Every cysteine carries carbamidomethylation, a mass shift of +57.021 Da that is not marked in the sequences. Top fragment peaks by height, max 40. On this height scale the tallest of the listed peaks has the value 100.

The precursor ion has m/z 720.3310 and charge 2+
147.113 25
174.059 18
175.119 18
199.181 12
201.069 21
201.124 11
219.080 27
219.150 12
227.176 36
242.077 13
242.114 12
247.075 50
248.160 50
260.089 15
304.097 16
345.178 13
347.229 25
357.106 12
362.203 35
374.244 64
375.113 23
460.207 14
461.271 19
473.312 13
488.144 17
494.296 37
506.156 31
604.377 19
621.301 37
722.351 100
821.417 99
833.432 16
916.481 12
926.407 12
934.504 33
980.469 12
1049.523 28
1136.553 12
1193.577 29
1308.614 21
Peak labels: 147.113 y1, 248.160 y2, 362.203 y3, 461.271 y4, 621.301 y5, 722.351 y6, 821.417 y7, 934.504 y8, 1049.523 y9, 1136.553 y10, 1193.577 y11, 1308.614 y12, 247.075 b2, 304.097 b3, 506.156 b5, 345.178 y3-NH3, 916.481 y8-H2O, 488.144 b5-H2O, 219.080 a2, 201.124 internal-VT, 242.077 internal-DGS-H2O, 260.089 internal-DGS, 375.113 internal-DGSD
Rank 1: MDGSDIVTCVNTK [0.99]
PTMs: only the fixed ones
Monoisotopic mass: 1438.6432 Da
Share of listed intensity explained: 67%
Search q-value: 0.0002
Neutral mass: 1438.647 Da
Residues the ladder does not order: none

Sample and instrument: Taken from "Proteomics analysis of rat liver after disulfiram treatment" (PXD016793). Biological source: Rattus norvegicus. The sample: strain: Sprague-Dawley; material: liver; treatment: none (standard diet alone); dose: 0 mg/kg body weight; medium: standard diet; time: 12 weeks. enzyme=trypsin. Acquisition details: instrument Q Exactive, fragmentation HCD.